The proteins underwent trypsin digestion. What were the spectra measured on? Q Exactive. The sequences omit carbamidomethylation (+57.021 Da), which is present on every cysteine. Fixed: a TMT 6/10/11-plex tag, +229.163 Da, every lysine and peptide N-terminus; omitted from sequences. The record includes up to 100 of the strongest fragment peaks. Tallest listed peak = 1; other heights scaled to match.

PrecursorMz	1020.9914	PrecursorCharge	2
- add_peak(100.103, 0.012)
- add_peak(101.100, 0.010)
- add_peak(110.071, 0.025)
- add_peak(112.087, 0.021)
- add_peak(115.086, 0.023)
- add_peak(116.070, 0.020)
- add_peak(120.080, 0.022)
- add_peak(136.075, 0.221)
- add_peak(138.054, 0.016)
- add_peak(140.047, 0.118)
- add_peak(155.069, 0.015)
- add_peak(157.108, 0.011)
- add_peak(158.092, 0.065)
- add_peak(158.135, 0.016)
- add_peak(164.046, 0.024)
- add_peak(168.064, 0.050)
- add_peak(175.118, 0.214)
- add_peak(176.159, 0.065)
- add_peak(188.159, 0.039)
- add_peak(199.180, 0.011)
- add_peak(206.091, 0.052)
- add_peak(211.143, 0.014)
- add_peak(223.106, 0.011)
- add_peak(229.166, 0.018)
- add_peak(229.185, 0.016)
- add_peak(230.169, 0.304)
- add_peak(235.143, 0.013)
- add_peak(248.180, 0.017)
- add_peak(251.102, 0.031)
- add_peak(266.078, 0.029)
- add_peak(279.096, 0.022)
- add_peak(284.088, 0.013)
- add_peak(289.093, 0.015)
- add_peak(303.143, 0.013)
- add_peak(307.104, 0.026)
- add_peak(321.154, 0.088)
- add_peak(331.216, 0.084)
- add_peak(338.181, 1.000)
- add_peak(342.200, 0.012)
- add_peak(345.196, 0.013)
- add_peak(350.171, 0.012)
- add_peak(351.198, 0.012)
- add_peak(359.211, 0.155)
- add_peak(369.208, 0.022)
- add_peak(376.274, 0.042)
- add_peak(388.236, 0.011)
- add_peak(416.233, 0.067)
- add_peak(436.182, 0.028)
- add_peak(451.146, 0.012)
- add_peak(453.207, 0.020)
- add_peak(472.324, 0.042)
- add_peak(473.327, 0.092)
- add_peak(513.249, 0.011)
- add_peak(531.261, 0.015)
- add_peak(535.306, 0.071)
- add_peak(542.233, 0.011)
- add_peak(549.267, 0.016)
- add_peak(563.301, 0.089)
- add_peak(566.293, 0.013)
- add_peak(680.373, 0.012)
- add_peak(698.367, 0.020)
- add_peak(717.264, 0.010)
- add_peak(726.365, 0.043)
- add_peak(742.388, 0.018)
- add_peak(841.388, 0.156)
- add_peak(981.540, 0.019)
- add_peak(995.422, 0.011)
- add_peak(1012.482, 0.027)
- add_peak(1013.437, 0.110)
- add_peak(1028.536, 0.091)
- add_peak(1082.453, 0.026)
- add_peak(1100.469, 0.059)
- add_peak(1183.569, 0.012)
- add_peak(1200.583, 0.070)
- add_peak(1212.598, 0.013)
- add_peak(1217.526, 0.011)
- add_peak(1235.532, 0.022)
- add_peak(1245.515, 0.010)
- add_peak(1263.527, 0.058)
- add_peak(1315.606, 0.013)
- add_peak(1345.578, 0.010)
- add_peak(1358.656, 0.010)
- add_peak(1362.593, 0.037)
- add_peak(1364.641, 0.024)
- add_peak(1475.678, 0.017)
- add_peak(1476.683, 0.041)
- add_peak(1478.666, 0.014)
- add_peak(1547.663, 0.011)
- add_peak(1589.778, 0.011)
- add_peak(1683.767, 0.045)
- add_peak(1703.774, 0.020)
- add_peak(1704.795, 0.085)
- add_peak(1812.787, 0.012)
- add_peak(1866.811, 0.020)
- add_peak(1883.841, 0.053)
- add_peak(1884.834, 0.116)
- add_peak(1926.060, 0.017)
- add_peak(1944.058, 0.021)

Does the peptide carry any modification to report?
No modification to report.

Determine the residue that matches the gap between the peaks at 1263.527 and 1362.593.
The spacing of 99.066 matches valine (V), whose residue mass is 99.068.

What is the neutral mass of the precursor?
2039.968 Da, obtained as 2 × (m/z − 1.00728).

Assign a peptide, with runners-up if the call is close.
EGFYDGDSYVILDYR (high, 99%)

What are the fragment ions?
- Imm-R-NH3, 112.09
- Imm-F, 120.08
- Imm-Y, 136.08
- y1-H2O, 157.11
- y1-NH3, 158.09
- y1, 175.12
- internal SY-CO, 223.11
- cleaved tag, 230.17
- internal SY, 251.10
- internal YD, 279.10
- y2-NH3, 321.15
- a1, 331.22
- y2, 338.18
- internal ILD, 342.20
- internal SYV, 350.17
- b1, 359.21
- a2, 388.24
- b2, 416.23
- y3-NH3, 436.18
- internal YDGD, 451.15
- y3, 453.21
- a3, 535.31
- y4-NH3, 549.27
- b3, 563.30
- y4, 566.29
- a4, 698.37
- b4, 726.37
- b5, 841.39
- b7-H2O, 995.42
- prec-NH3++, 1012.48
- b7, 1013.44
- y8, 1028.54
- b8-H2O, 1082.45
- b8, 1100.47
- y10, 1200.58
- a9, 1235.53
- b9-H2O, 1245.52
- b9, 1263.53
- y11, 1315.61
- b10, 1362.59
- b11, 1475.68
- y12, 1478.67

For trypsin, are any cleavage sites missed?
Zero.